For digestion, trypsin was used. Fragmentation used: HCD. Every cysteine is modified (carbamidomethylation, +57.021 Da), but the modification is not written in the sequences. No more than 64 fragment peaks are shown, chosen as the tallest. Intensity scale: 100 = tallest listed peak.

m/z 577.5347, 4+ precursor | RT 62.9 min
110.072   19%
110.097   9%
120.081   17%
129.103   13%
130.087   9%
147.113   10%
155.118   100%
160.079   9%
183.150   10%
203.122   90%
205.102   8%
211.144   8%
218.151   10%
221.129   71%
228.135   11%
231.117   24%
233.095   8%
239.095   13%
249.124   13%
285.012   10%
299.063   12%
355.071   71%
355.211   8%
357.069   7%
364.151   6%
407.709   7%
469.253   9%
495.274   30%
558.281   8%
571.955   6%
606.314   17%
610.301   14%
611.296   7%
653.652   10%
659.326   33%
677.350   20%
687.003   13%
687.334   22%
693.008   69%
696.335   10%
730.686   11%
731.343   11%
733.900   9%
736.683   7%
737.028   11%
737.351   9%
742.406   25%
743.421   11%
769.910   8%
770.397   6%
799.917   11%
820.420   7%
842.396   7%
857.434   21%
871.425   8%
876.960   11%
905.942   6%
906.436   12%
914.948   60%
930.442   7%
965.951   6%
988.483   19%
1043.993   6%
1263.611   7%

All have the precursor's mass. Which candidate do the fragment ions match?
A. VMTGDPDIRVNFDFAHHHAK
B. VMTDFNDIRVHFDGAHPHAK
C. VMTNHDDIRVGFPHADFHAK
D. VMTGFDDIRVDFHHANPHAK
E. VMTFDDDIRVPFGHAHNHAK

Candidate E. The matched b and y ions number 8 for A, 10 for B, 8 for C, 9 for D and 21 for E.

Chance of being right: 0.99
Peak identities:
147.113  y1
218.151  y2
355.211  y3
469.253  y4
606.314  y5
677.350  y6
407.709  y7^2
871.425  y8
558.281  y10^2
742.406  y13^2
495.274  y13^3
799.917  y14^2
857.434  y15^2
571.955  y15^3
914.948  y16^2
610.301  y16^3
988.483  y17^2
659.326  y17^3
693.008  y18^3
736.683  y19^3
231.117  b2
129.103  y1-18
130.087  y1-17
733.900  y13-17^2
905.942  y16-18^2
906.436  y16-17^2
842.396  b15-18^2
203.122  a2
205.102  internal-MT-28
221.129  internal-TF-28
233.095  internal-MT
249.124  internal-TF
364.151  internal-TFD
110.072  immonium H
120.081  immonium F